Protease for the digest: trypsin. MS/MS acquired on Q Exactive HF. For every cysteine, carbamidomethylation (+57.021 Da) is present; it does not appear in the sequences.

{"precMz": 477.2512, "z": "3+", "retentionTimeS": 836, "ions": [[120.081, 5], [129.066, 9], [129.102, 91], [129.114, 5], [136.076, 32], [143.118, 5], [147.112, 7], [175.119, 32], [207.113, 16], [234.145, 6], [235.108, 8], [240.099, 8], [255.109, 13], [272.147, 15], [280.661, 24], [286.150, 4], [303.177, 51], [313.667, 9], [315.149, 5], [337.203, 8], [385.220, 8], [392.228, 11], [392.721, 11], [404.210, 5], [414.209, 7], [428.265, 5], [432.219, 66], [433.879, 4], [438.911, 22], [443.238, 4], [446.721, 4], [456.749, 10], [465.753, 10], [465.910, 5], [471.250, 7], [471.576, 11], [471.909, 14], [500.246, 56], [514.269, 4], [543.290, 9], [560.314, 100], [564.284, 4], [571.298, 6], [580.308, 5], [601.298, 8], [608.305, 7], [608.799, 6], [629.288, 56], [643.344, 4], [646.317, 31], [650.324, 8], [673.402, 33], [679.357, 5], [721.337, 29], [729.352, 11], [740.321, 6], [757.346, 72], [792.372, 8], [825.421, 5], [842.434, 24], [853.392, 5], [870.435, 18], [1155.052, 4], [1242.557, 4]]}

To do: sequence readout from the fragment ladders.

Precursor record: m/z 477.2512 | charge 3+ | neutral mass 1428.732 Da.

Start at 19.018 (water plus a proton) and follow the y series from the C-terminus:
y1 175.119: +156.101 = R
y2 303.177: +128.058 = Q
y3 432.219: +129.042 = E
y4 560.314: +128.095 = K
y5 673.402: +113.088 = L/I
Going from the last y ion to the whole peptide (MH+): 756.34 = an unresolved gap

b series, reading in from the N-terminus, initial value a proton (1.007):
b ion 385.220: +384.213 = an unresolved gap
b ion 500.246: +115.026 = D
b ion 629.288: +129.042 = E
b ion 757.346: +128.058 = Q
b ion 870.435: +113.089 = L/I

The steps fix <gap 384.213>DEQLKEQR, where a mass stands for residues that they leave open. L is written for L/I.

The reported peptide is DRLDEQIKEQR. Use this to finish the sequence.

- DRL: calculated 384.212, observed 384.213
Peptide mass: 1428.732 Da (calculated).

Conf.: 99%
Marked peaks: imm R 129.114, y1 175.119, b2-NH3 255.109, y4-NH3++ 272.147, y4++ 280.661, y2-NH3 286.150, y2 303.177, b5++ 315.149, y5++ 337.203, b3 385.220, y6-H2O++ 392.228, y6-NH3++ 392.721, y3-H2O 414.209, y3 432.219, y10+++ 438.911, y7-H2O++ 456.749, y7++ 465.753, p-H2O+++ 471.250, p-NH3+++ 471.576, p-NH3+++ isotope 471.909, b4 500.246, y4-NH3 543.290, y4 560.314, b9++ 564.284, y9-NH3++ 571.298, a5 601.298, b5 629.288, y5 673.402, a6 729.352, b6-NH3 740.321, b6 757.346, a7 842.434, b7 870.435